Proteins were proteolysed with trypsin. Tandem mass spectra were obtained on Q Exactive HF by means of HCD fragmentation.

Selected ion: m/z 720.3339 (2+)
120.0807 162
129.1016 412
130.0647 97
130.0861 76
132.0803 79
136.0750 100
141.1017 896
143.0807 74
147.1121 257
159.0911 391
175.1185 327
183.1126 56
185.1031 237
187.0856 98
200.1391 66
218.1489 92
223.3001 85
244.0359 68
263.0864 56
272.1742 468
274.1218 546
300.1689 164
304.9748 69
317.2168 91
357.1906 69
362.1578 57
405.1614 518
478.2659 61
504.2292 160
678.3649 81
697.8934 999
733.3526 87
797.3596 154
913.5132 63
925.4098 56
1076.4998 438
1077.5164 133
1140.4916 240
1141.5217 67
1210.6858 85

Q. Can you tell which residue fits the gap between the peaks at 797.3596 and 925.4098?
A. The gap is 128.0502, which matches glutamine (Q), residue mass 128.0586.

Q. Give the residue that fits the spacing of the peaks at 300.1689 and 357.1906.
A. The peaks are 57.0217 apart, matching glycine (G) with residue mass 57.0215.

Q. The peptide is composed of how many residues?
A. Its length is 13 residues.

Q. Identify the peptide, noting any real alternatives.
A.
* IWGSAQGM[Oxidation]DSMLK (prob. 95%)

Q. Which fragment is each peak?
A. y1-H2O = 129.1016, y1-NH3 = 130.0861, y1 = 147.1121, imm(W) = 159.0911, a2 = 272.1742, b2 = 300.1689, b3 = 357.1906, y6-NH3^2 = 362.1578, y4 = 478.2659, y7-CH4SO = 733.3526, y7 = 797.3596, y8 = 925.4098, y11-CH4SO = 1076.4998, y11 = 1140.4916

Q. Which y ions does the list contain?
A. y1, y4, y7, y8 and y11.